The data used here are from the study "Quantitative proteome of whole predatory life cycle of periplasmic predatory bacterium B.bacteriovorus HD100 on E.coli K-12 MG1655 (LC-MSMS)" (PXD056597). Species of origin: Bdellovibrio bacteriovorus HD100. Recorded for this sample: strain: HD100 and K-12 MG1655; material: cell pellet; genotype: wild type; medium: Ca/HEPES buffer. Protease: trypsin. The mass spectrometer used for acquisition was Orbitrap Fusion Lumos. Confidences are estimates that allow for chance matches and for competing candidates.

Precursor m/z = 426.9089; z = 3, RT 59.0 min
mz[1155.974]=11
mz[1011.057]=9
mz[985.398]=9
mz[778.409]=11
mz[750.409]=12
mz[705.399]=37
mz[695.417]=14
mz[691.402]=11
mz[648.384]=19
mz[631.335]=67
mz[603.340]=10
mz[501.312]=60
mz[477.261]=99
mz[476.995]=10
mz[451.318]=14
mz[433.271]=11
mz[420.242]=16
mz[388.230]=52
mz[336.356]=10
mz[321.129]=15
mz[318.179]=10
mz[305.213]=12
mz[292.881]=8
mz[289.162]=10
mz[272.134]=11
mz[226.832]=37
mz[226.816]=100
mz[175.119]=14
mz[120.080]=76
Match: [TMTpro]-DGPGFLVNR - 99%
Matched intensity: 67%
Bond coverage: 8 of 8
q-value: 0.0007
Species: Bdellovibrio bacteriovorus
Order taken from the database: none
Identified fragments: b2 at 477.26; immonium F at 120.08; b4 at 631.34; y4 at 501.31; y3 at 388.23; y6 at 705.40; y5 at 648.38; b1 at 420.24; y1 at 175.12; a5 at 750.41; tag ion at 305.21; y2-NH3 at 272.13; b5 at 778.41; a4 at 603.34; GFL internal at 318.18; y2 at 289.16